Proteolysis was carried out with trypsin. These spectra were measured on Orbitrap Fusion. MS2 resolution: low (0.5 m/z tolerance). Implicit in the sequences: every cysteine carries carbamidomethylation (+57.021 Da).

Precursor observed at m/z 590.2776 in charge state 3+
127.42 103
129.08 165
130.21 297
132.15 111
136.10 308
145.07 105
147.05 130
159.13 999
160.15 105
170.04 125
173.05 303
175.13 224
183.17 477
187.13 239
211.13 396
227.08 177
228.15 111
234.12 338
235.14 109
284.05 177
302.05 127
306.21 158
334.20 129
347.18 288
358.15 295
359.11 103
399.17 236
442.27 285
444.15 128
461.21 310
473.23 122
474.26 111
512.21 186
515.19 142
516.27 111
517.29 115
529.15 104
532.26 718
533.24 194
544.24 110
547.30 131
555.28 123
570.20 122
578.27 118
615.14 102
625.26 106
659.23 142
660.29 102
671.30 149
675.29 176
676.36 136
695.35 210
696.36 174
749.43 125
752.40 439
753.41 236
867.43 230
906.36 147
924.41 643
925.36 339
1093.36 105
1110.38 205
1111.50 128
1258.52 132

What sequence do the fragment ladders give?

The precursor ion (m/z 590.2776, charge 3+) has a neutral mass of 1767.811 Da.

y series read C-terminus first; origin at water plus a proton (19.018):
y1 147.05: +128.03 = K/Q
y2 234.12: +87.07 = S
y3 347.18: +113.06 = L/I
y4 461.21: +114.03 = N
y5 532.26: +71.05 = A
y6 695.35: +163.09 = Y
y7 752.40: +57.05 = G
y8 867.43: +115.03 = D
y9 924.41: +56.98 = G
y10 1110.38: +185.97 = W
Subtracting the last y ion from MH+: 658.44 = a gap, left open

b ladder, read from the N-terminal end, beginning with a proton (1.007):
b2 173.05: +172.04 = a gap, perhaps A + T, or D + G
b3 302.05: +129.00 = E
b4 399.17: +97.12 = P
b5 512.21: +113.04 = L/I
b6 659.23: +147.02 = F

Reading, N- to C-terminus: [gap 172.04]EPLFWGDGYANLS(K/Q) (unresolved stretches are given as masses). L is written for L/I.

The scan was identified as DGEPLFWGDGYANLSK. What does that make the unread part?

- DG: calculated 172.048, observed 172.04
Its calculated mass is 1767.810 Da, and the precursor gives 1767.811.

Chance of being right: 99%
What each peak is:
| m/z | ion |
|---|---|
| 159.13 | immonium W |
| 532.26 | y5 |
| 924.41 | y9 |
| 752.40 | y7 |
| 925.36 | y9 isotope |
| 234.12 | y2 |
| 461.21 | y4 |
| 136.10 | immonium Y |
| 173.05 | b2 |
| 347.18 | y3 |
| 399.17 | b4 |
| 753.41 | y7 isotope |
| 867.43 | y8 |
| 695.35 | y6 |
| 1110.38 | y10 |
| 533.24 | y5 isotope |
| 512.21 | b5 |
| 284.05 | b3-H2O |
| 129.08 | y1-H2O |
| 906.36 | y9-H2O |
| 659.23 | b6 |
| 147.05 | y1 |
| 1111.50 | y10 isotope |
| 302.05 | b3 |
| 145.07 | a2 |